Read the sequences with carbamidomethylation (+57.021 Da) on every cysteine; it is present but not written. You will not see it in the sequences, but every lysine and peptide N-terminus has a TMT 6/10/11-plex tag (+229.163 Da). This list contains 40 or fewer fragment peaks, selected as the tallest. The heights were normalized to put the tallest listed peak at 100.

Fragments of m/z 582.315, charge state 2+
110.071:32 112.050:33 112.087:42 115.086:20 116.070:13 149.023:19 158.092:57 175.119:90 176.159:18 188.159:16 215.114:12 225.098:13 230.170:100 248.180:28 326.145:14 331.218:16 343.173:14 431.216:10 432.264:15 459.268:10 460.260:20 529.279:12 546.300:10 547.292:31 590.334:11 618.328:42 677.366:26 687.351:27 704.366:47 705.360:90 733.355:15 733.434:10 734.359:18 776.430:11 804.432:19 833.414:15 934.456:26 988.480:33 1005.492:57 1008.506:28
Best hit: TESASVQGR
Confidence in the match: firm
Competing matches: none found
Modified residues: only the fixed ones; Formula: C44[13C]4H83N14[15N]O18; Calculated mass: 1162.6145 Da; Explained intensity: 64%; Bonds covered: 7 of 8; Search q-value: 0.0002; Organism: Homo sapiens; Neutral mass: 1162.615 Da; Residues whose order the peaks leave open: Q7-G8
Peaks accounted for:
112.09: Imm-R-NH3
158.09: y1-NH3
175.12: y1
215.11: y2-NH3
230.17: cleaved tag
331.22: b1
343.17: y3-NH3
432.26: a2
459.27: y4
460.26: b2
529.28: b3-H2O
546.30: y5
547.29: b3
590.33: a4
618.33: b4
677.37: a5
687.35: b5-H2O
704.37: y7
705.36: b5
776.43: a6
804.43: b6
833.41: y8

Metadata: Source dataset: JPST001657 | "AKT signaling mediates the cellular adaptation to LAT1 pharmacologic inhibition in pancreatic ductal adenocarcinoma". The biological material was derived from Homo sapiens. Conditions of this sample: strain: MIA PaCa-2; material: cells. Digestion protease: trypsin. MS used: Q Exactive.